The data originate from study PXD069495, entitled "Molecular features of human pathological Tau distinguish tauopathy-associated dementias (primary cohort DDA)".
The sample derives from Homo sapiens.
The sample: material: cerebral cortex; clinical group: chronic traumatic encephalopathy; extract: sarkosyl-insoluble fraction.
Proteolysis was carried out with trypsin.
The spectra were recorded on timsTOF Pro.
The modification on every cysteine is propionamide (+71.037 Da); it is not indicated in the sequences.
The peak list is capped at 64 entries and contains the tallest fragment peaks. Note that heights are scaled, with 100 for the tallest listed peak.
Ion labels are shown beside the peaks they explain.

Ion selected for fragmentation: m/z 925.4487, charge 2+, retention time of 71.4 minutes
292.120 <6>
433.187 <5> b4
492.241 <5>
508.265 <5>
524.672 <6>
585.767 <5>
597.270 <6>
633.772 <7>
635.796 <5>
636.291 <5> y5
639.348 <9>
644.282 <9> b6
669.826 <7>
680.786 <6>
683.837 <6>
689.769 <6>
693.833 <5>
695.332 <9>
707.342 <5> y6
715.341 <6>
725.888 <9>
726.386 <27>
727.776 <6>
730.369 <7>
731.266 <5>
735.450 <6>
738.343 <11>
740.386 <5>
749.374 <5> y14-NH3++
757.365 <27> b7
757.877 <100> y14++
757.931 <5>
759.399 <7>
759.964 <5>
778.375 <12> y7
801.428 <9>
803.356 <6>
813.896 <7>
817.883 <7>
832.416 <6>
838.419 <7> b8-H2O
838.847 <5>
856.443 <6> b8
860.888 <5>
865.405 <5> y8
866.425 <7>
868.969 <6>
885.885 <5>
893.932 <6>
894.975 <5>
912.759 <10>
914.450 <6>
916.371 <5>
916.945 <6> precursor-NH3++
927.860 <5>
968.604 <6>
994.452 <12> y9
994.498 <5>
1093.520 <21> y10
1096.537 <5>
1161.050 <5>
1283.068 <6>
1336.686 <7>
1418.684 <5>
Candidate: MGFPPNIVESAAENM[+15.9949]VK, 0.99
Elemental formula: C80H128N20O26S2
Theoretical neutral mass: 1848.8750 Da
Error: +4.2 ppm
Share of listed intensity explained: 41%
Bonds covered: 9 of 16
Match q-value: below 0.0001
Species: Homo sapiens
Observed mass: 1848.883 Da